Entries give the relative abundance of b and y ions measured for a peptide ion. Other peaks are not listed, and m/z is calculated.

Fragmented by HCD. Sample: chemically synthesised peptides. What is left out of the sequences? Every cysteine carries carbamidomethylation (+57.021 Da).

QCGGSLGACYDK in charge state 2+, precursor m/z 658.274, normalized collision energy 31
147.113 88 y1
262.140 29 y2
289.096 33 b2
425.203 40 y3
490.171 2 b5
585.234 49 y4
594.245 16 y11++
603.255 20 b6
656.271 17 y5
713.292 100 y6
826.376 31 y7
913.408 3 y8
970.430 14 y9
1027.451 63 y10

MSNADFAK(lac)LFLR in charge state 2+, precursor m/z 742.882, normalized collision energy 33
175.119 49 y1
219.080 14 b2
288.203 18 y2
333.123 22 b3
404.160 10 b4
435.271 32 y3
519.187 4 b5
548.355 34 y4
666.255 2 b6
748.472 52 y5
819.509 74 y6
966.577 88 y7
1081.604 100 y8
1152.641 49 y9
1266.684 25 y10
1353.716 24 y11

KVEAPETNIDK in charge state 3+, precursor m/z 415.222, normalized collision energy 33
147.113 36 y1
228.171 6 b2
262.140 59 y2
357.213 16 b3
375.224 23 y3
408.709 4 y7++
428.250 100 b4
489.267 25 y4
525.303 11 b5
590.314 38 y5
654.346 13 b6
719.357 8 y6
816.410 2 y7

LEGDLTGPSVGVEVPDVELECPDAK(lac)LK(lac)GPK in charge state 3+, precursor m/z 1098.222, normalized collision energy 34
147.113 85 y1
243.134 21 b2
244.166 36 y2
300.155 23 b3
301.187 55 y3
501.303 40 y4
549.314 25 y9++
614.387 37 y5
629.314 22 b6
1097.620 100 y9
1353.690 50 b14
1383.199 37 y25++

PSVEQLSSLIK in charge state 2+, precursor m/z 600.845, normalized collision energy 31
147.113 74 y1
185.092 90 b2
260.197 21 y2
284.160 16 b3
373.281 8 y3
413.203 25 b4
460.313 13 y4
508.803 1 y9++
541.262 16 b5
547.345 24 y5
552.319 2 y10++
654.346 6 b6
660.429 26 y6
741.378 2 b7
788.488 28 y7
828.410 5 b8
917.530 100 y8
941.494 3 b9
1016.599 42 y9
1054.578 5 b10
1103.631 57 y10

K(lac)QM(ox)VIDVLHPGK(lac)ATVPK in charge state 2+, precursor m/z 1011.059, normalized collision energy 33
147.113 27 y1
244.166 100 y2
329.182 76 b2
343.234 8 y3
444.282 9 y4
476.217 48 b3
515.319 8 y5
575.286 27 b4
688.370 10 b5
715.435 3 y6
753.903 3 b12++
772.456 11 y7
789.421 2 b13++
803.397 11 b6
846.971 5 y15++
869.509 85 y8
902.465 9 b7
1006.568 32 y9
1015.549 7 b8
1119.652 26 y10
1152.608 21 b9
1218.720 20 y11
1333.747 40 y12
1446.832 34 y13
1506.798 4 b12
1545.900 15 y14
1678.883 5 b14
1692.935 5 y15
1777.952 10 b15